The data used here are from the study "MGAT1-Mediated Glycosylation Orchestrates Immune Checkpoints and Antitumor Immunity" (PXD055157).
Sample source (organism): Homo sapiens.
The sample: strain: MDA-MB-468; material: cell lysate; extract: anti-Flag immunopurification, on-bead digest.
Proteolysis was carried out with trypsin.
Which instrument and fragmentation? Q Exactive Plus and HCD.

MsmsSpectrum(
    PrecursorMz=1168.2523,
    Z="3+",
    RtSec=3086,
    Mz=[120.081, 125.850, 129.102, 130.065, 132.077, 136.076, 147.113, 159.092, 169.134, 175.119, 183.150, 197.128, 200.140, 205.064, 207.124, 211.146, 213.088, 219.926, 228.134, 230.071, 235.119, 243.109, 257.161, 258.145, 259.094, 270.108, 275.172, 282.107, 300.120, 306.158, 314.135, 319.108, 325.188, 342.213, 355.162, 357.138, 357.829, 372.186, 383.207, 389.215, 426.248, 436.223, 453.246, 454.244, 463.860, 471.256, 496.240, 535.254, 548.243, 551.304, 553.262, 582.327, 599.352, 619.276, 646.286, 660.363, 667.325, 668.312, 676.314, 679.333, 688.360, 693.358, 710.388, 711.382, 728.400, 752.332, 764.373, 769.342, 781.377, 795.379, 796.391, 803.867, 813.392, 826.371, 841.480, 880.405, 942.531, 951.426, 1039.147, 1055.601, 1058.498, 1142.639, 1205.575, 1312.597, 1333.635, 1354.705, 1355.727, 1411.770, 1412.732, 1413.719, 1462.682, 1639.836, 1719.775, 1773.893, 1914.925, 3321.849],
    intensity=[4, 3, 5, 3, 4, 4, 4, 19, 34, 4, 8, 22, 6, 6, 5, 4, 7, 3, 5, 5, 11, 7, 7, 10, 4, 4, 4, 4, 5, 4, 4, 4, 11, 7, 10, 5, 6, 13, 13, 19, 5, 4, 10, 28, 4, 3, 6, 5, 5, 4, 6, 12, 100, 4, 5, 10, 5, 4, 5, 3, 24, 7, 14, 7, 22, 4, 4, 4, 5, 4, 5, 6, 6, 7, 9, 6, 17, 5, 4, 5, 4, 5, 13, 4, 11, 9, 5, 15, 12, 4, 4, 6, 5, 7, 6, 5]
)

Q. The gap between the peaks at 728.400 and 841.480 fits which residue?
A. The spacing comes out at 113.080. That corresponds to leucine or isoleucine (L/I), residue mass 113.084.

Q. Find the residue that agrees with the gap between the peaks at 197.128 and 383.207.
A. The residue matching the gap of 186.079 is tryptophan (W), residue mass 186.079.

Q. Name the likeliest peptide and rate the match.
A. PVWAPHPTDGFQM(ox)GNIVDIGPDSLTIEPLNQK
Assignment confidence: 0.99

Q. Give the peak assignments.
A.
120.081: Imm-F
129.102: y1-H2O
147.113: y1
159.092: Imm-W
169.134: a2
183.150: int(PL-CO)
197.128: b2
200.140: int(NI-CO)
205.064: int(M(ox)G)
207.124: int(PH-CO)
211.146: int(PL)
213.088: int(PD)
228.134: int(NI)
235.119: int(PH)
243.109: int(NQ)
257.161: y2-H2O
258.145: y2-NH3
270.108: int(GPD)
275.172: y2
282.107: int(PDS-H2O)
300.120: int(PDS)
306.158: int(APH)
314.135: int(PTD)
319.108: int(M(ox)GN)
325.188: int(PLN)
357.138: int(GPDS)
372.186: y3-NH3
383.207: b3
389.215: y3
426.248: a4
453.246: int(PLNQ)
454.244: b4
548.243: int(PHPTD)
551.304: b5
582.327: y5-NH3
599.352: y5
646.286: int(PTDGFQ)
660.363: a6
667.325: b12++
688.360: b6
710.388: y6-H2O
728.400: y6
769.342: b14++
826.371: b15++
841.480: y7
942.531: y8
1055.601: y9
1058.498: b10
1142.639: y10
1205.575: b11
1333.635: b12
1354.705: y12
1411.770: y13
1462.682: b13-H2O
1639.836: y15
1914.925: b18-CH4SO

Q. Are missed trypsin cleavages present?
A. No, none.

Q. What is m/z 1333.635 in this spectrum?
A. The peak at m/z 1333.635 is assigned to b12, which represents the first 12 residues (PVWAPHPTDGFQ), charge 1+.

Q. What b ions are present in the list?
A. b2, b3, b4, b5, b6, b10, b11, b12, b14 and b15.

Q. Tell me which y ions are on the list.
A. y1, y2, y3, y5, y6, y7, y8, y9, y10, y12, y13 and y15.